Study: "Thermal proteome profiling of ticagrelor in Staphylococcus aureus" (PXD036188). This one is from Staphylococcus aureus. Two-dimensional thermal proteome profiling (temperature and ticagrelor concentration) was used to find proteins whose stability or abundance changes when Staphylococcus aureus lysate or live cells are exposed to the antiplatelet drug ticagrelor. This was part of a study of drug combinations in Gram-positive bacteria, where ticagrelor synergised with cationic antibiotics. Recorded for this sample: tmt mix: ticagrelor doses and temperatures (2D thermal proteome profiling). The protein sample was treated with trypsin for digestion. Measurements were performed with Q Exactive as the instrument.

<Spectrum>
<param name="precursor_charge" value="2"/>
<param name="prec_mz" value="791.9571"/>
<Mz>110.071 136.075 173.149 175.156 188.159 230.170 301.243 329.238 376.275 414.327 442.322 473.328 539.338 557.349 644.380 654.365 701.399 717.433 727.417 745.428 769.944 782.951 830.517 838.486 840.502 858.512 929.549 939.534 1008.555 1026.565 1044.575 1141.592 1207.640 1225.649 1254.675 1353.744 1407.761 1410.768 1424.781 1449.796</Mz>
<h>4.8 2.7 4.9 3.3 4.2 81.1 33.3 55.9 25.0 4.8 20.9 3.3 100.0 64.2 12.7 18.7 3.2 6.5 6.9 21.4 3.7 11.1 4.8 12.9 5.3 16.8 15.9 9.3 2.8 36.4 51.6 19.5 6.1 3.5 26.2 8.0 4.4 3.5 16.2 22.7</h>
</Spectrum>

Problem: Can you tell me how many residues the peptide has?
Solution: The peptide is 10 residues long.

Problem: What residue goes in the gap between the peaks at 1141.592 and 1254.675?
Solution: Difference 113.083, in line with leucine or isoleucine (L/I) (residue mass 113.084).

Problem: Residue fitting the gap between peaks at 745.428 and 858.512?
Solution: The residue mass of leucine or isoleucine (L/I) is 113.084, which matches the gap of 113.084.

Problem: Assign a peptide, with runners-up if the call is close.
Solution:
#1 [+229.1629]-VIDSTLADYK[+229.1629] 0.99

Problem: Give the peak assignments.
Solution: 136.075 immonium Y; 230.170 whole tag; 301.243 a1; 329.238 b1; 376.275 y1; 414.327 a2; 442.322 b2; 539.338 y2; 557.349 b3; 644.380 b4; 654.365 y3; 717.433 a5; 727.417 b5-H2O; 745.428 b5; 782.951 precursor-H2O^2+; 830.517 a6; 838.486 y5; 840.502 b6-H2O; 858.512 b6; 929.549 b7; 939.534 y6; 1008.555 y7-H2O; 1026.565 y7; 1044.575 b8; 1141.592 y8; 1207.640 b9; 1254.675 y9

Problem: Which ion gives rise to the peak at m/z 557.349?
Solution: Assignment for m/z 557.349: b3, i.e. the first 3 residues (VID), charge 1+.

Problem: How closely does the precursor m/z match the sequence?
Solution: -1.5 ppm, based on a calculated m/z of 791.9583.

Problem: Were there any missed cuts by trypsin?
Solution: No missed cleavages.